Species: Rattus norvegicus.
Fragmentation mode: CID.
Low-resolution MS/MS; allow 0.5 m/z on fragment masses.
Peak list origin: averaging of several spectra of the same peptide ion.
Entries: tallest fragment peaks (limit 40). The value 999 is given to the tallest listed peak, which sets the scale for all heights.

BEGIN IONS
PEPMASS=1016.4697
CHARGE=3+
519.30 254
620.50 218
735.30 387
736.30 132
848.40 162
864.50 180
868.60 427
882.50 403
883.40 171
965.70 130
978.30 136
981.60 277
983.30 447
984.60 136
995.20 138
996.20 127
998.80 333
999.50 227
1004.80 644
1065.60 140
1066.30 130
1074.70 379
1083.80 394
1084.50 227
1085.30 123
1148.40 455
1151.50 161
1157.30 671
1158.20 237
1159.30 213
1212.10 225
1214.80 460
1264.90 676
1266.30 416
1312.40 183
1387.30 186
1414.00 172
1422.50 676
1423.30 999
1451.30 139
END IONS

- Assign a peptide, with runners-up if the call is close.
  {"HNLYFEEAFDSPADVDLTTFDTPFAGK": "high, 99%"}

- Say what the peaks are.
  y(5) = 519.30; y(6) = 620.50; y(7) = 735.30; y(7) isotope = 736.30; y(16)++ = 848.40; y(8)-H2O = 864.50; b(15)++ = 868.60; y(8) = 882.50; y(8) isotope = 883.40; y(9) = 983.30; b(19)-H2O++ = 1074.70; b(19)++ = 1083.80; y(10) = 1084.50; y(10) isotope = 1085.30; b(9) = 1151.50; b(20)++ = 1157.30; b(21)++ = 1214.80; b(22)++ = 1264.90; b(10) = 1266.30; y(12) = 1312.40; b(24)++ = 1387.30; b(25)-H2O++ or b(25)-NH3++ = 1414.00; b(25)++ = 1422.50; b(26)++ = 1451.30

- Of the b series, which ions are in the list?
  b9, b10, b15, b19, b20, b21, b22, b24, b25 and b26.

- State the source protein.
  Biotinidase (Btd, Q5FVF9), residues 191 to 217.

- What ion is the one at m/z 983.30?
  Peak m/z 983.30 -> y(9): the last 9 residues (TFDTPFAGK), charge 1+.

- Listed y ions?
  y5, y6, y7, y8, y9, y10, y12 and y16.